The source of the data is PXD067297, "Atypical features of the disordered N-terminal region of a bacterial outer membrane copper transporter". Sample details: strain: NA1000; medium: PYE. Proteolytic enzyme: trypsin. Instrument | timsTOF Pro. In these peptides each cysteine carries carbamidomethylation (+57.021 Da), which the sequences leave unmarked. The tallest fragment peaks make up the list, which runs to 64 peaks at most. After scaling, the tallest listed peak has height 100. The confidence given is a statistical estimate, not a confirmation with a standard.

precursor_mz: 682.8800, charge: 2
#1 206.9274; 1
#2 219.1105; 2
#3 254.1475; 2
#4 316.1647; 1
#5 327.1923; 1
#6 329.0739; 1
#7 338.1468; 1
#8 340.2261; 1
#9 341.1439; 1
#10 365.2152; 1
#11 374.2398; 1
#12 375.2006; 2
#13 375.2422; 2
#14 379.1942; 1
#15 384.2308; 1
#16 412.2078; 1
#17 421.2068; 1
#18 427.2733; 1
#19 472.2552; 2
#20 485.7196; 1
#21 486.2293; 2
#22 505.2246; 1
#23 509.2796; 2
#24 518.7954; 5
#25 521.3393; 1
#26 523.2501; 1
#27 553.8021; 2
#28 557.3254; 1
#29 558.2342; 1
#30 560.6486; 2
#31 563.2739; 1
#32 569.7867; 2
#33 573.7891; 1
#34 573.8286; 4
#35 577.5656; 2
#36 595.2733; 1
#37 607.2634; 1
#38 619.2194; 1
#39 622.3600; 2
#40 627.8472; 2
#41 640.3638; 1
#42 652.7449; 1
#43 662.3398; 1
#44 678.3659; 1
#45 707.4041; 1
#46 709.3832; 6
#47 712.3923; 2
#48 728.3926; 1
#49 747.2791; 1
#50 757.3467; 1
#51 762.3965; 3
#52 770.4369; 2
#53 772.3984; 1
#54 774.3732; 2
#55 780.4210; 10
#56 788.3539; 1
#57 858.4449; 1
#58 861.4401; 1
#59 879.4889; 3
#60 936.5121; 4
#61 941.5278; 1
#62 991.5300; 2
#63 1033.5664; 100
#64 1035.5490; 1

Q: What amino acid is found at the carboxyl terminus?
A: Lysine, i.e. K.

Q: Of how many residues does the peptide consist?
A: It contains 13 residues.

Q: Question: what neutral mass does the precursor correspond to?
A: The calculation (m/z − 1.00728) × 2 returns 1363.745 Da.

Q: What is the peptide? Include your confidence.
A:
1. FAIPGVASTFNLK, 99%

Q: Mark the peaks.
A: y10 = 1033.57; y7 = 780.42; y6 = 709.38; y11^2 = 573.83; y9 = 936.51; y8 = 879.49; y5 = 622.36; internal PGV = 254.15; b2 = 219.11; b10 = 991.53; internal FNL = 375.20; y3 = 374.24

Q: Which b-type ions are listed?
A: b2 and b10.

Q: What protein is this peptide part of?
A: TonB dependent receptor (CCNA_03615, A0A0H3CDK2), residues 422 to 434.

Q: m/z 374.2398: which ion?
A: m/z 374.2398 represents y3, namely the last 3 residues (NLK), charge 1+.